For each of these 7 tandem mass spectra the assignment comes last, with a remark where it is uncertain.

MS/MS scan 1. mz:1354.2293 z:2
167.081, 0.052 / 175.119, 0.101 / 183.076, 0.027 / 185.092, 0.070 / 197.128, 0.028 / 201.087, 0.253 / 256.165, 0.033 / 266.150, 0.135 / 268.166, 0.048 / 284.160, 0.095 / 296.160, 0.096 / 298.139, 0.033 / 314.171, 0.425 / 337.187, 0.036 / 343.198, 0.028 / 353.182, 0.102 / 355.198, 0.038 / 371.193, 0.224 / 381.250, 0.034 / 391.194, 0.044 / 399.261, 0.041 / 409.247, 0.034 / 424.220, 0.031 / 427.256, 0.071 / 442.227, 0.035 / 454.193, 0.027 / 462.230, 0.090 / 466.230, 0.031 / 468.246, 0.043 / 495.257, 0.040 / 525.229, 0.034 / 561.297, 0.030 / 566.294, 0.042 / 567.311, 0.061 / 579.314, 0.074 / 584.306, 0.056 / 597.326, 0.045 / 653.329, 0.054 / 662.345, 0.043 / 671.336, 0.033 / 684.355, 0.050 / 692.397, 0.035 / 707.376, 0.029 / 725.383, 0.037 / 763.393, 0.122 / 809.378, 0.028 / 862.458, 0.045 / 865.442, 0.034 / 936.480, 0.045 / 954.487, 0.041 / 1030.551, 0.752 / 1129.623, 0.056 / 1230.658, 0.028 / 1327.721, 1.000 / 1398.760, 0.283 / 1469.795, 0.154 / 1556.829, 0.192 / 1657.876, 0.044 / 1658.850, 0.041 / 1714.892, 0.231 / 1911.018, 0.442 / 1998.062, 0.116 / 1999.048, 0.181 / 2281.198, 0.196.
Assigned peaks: {"y_13": 1327.721, "y_10": 1030.551, "y_20": 1911.018, "b_3": 314.171, "y_14": 1398.760, "b_2": 201.087, "y_18": 1714.892, "internal PSVS": 371.193, "y_24": 2281.198, "y_16": 1556.829, "y_15": 1469.795, "internal PSV-H2O": 266.150, "y_7": 763.393, "y_21": 1998.062, "y_1": 175.119, "b_3-H2O": 296.160, "internal PSV": 284.160, "y_4": 462.230, "b_4": 427.256, "internal PS": 185.092, "internal PSVSPV": 567.311, "y_11": 1129.623, "internal PS-H2O": 167.081, "internal VPA": 268.166, "y_8": 862.458, "y_3": 391.194, "y_17": 1657.876, "y_6": 662.345, "internal PSVSP": 468.246, "a_4": 399.261, "internal PVGT": 355.198, "b_7-H2O": 692.397, "internal PVGTS": 442.227, "b_4-H2O": 409.247, "y_5": 561.297, "y_12": 1230.658, "internal PV": 197.128, "b_2-H2O": 183.076}
Leading candidate: EALLPSVSPVGTSAAPTVPAVTTVASER (prob. 75%)
Precursor neutral mass: 2706.444 Da

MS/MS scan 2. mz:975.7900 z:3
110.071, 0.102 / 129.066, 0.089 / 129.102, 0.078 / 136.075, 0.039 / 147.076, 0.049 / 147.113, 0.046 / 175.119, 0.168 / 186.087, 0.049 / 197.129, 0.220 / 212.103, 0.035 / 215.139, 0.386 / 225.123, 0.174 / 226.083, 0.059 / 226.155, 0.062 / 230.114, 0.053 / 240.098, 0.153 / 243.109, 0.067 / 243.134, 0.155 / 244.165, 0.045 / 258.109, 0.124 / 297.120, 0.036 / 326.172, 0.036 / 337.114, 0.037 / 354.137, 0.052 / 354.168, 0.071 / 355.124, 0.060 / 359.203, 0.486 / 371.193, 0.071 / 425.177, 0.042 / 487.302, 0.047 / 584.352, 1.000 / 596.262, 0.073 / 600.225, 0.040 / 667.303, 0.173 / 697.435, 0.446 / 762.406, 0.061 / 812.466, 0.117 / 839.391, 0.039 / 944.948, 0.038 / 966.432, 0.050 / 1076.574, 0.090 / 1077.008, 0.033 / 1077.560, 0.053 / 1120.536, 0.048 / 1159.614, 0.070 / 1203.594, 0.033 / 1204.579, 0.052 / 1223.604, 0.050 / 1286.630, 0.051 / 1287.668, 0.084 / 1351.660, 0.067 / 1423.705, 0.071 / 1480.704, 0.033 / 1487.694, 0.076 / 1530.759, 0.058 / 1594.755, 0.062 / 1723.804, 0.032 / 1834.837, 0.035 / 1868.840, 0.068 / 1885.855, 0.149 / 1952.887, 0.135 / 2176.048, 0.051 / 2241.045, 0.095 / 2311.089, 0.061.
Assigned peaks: {"y_5": 584.352, "y_3": 359.203, "y_6": 697.435, "a_2": 215.139, "b_2-H2O": 225.123, "b_6-H2O": 667.303, "y_1": 175.119, "b_2": 243.134, "internal EQ-H2O": 240.098, "y_16": 1952.887, "internal EQ": 258.109, "y_7": 812.466, "y_9": 1076.574, "y_11-CH4SO": 1287.668, "b_5-H2O": 596.262, "internal LEQ": 371.193, "b_3-H2O": 354.168, "y_10-CH4SO": 1159.614, "y_11": 1351.660, "internal QN": 243.109, "y_13": 1594.755, "internal PK": 226.155, "y_20": 2311.089, "y_13-CH4SO": 1530.759, "internal TQ": 230.114, "y_21-NH3++": 1204.579, "y_19-CH4SO": 2176.048, "y_10": 1223.604, "internal NA": 186.087, "y_19++": 1120.536, "y_4": 487.302, "imm(Y)": 136.075, "internal DIP": 326.172, "y_15-NH3": 1834.837, "internal TQ-H2O": 212.103, "y_18++": 1077.008, "y_12": 1480.704, "y_14": 1723.804}
Leading candidate: ELEQNASSLTQENEQM[+15.9949]TYDIPKPSR isolated at M+1 (prob. 99%)
Modifications: oxidation on M16
Elemental formula: C121H194N34O48S
Monoisotopic mass: 2923.3505 Da
Precursor neutral mass: 2924.348 Da (M+1 peak)

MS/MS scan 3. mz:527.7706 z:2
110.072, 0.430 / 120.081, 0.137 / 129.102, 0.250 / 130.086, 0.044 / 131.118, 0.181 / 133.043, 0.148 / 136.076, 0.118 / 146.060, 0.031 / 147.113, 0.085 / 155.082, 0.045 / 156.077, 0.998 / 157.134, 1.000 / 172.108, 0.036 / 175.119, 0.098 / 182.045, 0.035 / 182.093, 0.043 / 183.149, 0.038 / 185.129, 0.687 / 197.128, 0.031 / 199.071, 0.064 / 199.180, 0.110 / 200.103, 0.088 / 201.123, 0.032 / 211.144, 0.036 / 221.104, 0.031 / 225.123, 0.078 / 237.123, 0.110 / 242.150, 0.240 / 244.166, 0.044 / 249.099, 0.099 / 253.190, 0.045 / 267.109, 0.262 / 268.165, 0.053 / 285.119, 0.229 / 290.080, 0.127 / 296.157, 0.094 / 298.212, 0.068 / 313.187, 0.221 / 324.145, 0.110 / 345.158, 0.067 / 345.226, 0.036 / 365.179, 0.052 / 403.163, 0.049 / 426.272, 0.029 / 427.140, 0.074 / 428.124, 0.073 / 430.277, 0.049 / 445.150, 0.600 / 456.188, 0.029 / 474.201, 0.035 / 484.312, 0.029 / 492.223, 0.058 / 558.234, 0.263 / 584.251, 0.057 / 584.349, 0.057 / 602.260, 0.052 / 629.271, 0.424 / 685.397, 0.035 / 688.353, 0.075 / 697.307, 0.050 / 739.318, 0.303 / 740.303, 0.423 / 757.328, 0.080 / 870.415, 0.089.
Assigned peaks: {"a_2": 157.134, "y_1": 156.077, "b_2": 185.129, "y_3": 445.150, "imm(H)": 110.072, "y_5": 629.271, "y_6-NH3": 740.303, "y_6-H2O": 739.318, "y_4": 558.234, "y_2-H2O": 267.109, "internal IQ": 242.150, "y_2": 285.119, "internal IQA": 313.187, "imm(C(cam))": 133.043, "internal C[+57.0215]E": 290.080, "y_7": 870.415, "internal QA": 200.103, "y_6": 757.328, "y_3-H2O": 427.140, "b_3": 298.212, "internal AIC[+57.0215]": 345.158, "internal IC[+57.0215]E": 403.163, "internal QA-CO": 172.108, "internal AIC[+57.0215]E": 474.201, "b_4": 426.272}
Leading candidate: ALIQAIC[+57.0215]EH (prob. 99%)
Modifications: carbamidomethylation on C7
Elemental formula: C45H75N13O14S
Monoisotopic mass: 1053.5277 Da
Precursor neutral mass: 1053.527 Da

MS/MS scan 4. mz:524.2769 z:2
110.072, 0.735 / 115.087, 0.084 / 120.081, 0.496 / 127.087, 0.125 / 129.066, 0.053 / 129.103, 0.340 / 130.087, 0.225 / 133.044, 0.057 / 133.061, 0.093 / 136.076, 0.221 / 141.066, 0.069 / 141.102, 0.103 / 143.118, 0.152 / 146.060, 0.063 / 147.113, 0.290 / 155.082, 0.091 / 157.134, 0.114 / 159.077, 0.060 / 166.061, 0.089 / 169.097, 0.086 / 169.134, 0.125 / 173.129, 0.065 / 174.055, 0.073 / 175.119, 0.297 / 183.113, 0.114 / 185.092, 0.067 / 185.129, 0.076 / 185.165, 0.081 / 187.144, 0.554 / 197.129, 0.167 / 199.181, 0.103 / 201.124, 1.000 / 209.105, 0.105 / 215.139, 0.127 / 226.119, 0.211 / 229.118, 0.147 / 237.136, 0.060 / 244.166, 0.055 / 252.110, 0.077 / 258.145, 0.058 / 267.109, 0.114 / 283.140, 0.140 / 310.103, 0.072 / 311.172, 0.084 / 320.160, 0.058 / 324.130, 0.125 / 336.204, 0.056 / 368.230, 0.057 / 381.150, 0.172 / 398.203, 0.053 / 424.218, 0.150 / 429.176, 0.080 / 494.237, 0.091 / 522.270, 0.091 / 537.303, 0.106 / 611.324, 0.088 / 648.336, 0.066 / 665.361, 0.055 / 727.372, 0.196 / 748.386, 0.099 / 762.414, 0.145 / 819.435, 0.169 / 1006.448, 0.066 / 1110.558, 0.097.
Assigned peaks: {"a_2": 201.124, "y_1-H2O": 129.103, "y_1": 147.113, "y_1-NH3": 130.087, "y_7": 819.435, "y_3": 424.218, "b_2": 229.118, "y_6": 762.414, "internal GPQ": 283.140, "y_4": 537.303, "y_5-NH3": 648.336, "y_2-NH3": 320.160, "a_3": 258.145, "y_5": 665.361}
Leading candidate: DLGPQISW[+3.9949]K (prob. 90%)
Modifications: oxidation to kynurenine on W8
Elemental formula: C47H74N12O15
Monoisotopic mass: 1046.5397 Da
Precursor neutral mass: 1046.539 Da

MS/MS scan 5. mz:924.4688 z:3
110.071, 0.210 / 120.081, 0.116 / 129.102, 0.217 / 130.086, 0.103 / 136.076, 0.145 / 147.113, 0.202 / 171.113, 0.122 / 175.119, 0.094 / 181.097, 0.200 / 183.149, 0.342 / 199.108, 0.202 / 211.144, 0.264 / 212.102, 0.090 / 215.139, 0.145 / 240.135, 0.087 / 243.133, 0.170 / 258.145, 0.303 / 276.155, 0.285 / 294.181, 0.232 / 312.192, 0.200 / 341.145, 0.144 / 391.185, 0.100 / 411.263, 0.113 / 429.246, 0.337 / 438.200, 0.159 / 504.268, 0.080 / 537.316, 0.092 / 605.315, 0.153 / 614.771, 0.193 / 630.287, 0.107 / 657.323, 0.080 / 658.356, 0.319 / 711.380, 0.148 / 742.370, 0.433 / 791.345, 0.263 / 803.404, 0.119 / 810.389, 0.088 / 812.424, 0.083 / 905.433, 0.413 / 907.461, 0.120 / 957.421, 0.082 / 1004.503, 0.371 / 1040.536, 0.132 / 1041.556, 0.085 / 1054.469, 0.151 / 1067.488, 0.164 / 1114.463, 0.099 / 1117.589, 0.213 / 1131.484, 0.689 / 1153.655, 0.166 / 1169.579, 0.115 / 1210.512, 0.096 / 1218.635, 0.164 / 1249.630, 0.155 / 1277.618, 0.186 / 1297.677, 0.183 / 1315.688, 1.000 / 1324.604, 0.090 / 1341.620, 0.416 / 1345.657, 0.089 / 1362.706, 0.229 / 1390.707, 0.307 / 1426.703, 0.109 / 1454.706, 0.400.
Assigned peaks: {"y_11": 1315.688, "b_10": 1131.484, "y_6": 742.370, "b_12": 1341.620, "y_7": 905.433, "b_13": 1454.706, "y_8": 1004.503, "internal PI-CO": 183.149, "b_13-CH4SO": 1390.707, "y_2-H2O": 258.145, "y_2": 276.155, "internal PI": 211.144, "b_7": 791.345, "internal LPT-H2O": 294.181, "y_1-H2O": 129.102, "y_9": 1117.589, "imm(H)": 110.071, "y_1": 147.113, "internal PT": 199.108, "internal PT-H2O": 181.097, "internal LPT": 312.192, "b_11++": 614.771, "b_12-CH4SO": 1277.618, "y_11-H2O": 1297.677, "y_10": 1218.635, "b_10-CH4SO": 1067.488, "internal PNEP": 438.200, "y_5": 605.315, "internal PTIVYH": 711.380, "imm(Y)": 136.076, "internal TI": 215.139, "internal PNE": 341.145, "internal PT-CO": 171.113, "internal PTIV": 411.263, "a_13": 1426.703, "y_1-NH3": 130.086, "y_3": 391.185, "b_10-NH3": 1114.463, "b_12-NH3": 1324.604, "internal PN": 212.102, "y_4": 504.268}
Leading candidate: SSM[+15.9949]ANQRPNEPILPTIVYHTIDEK isolated at M+2 (prob. 99%)
Modifications: oxidation on M3
Elemental formula: C120H193N33O40S
Monoisotopic mass: 2768.3803 Da
Precursor neutral mass: 2770.385 Da (M+2 peak)

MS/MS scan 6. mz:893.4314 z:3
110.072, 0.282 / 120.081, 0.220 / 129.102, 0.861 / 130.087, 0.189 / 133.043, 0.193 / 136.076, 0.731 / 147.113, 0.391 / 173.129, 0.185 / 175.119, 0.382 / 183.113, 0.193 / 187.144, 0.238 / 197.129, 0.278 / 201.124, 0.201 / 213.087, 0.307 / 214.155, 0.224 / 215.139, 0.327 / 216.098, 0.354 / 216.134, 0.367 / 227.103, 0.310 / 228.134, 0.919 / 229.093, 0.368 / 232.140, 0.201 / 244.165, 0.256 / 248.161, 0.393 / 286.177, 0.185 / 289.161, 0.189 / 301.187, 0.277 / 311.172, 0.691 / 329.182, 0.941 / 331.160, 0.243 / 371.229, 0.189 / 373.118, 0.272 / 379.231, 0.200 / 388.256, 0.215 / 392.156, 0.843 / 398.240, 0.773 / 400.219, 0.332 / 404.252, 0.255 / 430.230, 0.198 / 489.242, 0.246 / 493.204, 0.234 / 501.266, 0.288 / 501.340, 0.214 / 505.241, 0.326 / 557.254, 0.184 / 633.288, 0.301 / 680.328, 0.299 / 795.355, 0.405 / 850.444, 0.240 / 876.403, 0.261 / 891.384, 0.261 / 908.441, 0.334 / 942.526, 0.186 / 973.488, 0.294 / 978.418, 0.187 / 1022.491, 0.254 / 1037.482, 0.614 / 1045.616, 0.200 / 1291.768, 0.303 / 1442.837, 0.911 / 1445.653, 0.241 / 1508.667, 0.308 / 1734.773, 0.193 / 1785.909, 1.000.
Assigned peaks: {"b_3": 329.182, "b_2": 228.134, "y_1-H2O": 129.102, "b_3-H2O": 311.172, "y_9": 1037.482, "y_7": 795.355, "y_2": 248.161, "y_1": 147.113, "y_8": 908.441, "internal NTLA": 400.219, "y_13": 1508.667, "y_6": 680.328, "y_9-CH4SO": 973.488, "a_3": 301.187, "internal PDC[+57.0215]": 373.118, "y_4": 404.252, "internal SKD": 331.160, "internal VSKD": 430.230, "imm(C(cam))": 133.043, "internal LAVS": 371.229, "y_1-NH3": 130.087, "b_9": 942.526, "internal TLA": 286.177}
Leading candidate: INTLAVSKDPEPDC[+57.0215]VEIDM[+15.9949]EGVTK isolated at M+2 (prob. 90%)
Modifications: carbamidomethylation on C14 and oxidation on M19
Elemental formula: C112H186N28O43S2
Monoisotopic mass: 2675.2670 Da
Precursor neutral mass: 2677.272 Da (M+2 peak)

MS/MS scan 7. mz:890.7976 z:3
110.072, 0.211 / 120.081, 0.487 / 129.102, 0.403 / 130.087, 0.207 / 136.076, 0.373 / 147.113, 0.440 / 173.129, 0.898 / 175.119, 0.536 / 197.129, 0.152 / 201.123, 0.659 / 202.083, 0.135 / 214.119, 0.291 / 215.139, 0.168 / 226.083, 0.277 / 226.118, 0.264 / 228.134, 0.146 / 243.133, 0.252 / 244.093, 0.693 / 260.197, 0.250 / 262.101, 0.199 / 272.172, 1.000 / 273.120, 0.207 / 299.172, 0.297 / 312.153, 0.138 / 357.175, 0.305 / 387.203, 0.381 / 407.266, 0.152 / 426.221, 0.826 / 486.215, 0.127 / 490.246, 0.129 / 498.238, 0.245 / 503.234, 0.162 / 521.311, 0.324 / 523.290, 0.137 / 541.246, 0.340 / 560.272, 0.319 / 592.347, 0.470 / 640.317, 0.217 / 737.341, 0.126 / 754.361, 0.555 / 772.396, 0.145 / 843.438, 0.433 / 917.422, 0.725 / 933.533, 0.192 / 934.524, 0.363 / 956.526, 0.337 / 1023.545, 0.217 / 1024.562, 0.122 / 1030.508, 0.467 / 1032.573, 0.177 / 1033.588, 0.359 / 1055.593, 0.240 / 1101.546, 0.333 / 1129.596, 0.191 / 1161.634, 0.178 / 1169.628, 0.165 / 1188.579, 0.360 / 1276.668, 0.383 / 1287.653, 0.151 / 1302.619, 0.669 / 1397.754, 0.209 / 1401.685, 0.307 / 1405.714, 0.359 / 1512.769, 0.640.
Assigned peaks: {"y_4": 426.221, "y_8": 917.422, "y_12": 1302.619, "y_7": 754.361, "y_1": 175.119, "y_9": 1030.508, "b_9": 843.438, "imm(Y)": 136.076, "y_11": 1188.579, "y_5": 541.246, "b_10": 956.526, "y_10": 1101.546, "y_13": 1401.685, "b_3": 299.172, "internal VGG": 214.119, "b_11": 1055.593, "y_6": 640.317, "imm(H)": 110.072, "internal NSA": 273.120, "b_13": 1169.628, "b_5": 503.234, "internal GLG": 228.134, "b_8": 772.396}
Leading candidate: IGQM[+15.9949]GLGVALVGGVVNSALYNVDGGHR isolated at M+1 (prob. 99%)
Modifications: oxidation on M4
Elemental formula: C115H189N35O36S
Monoisotopic mass: 2668.3755 Da
Precursor neutral mass: 2669.371 Da (M+1 peak)

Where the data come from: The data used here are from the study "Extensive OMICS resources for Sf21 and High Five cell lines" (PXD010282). The study's record names Spodoptera frugiperda and Trichoplusia ni. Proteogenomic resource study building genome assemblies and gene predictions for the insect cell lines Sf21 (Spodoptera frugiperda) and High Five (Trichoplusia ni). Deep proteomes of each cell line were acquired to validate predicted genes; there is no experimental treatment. Digest: trypsin. Fragments with a clear isotope pattern were recalculated as singly charged ions.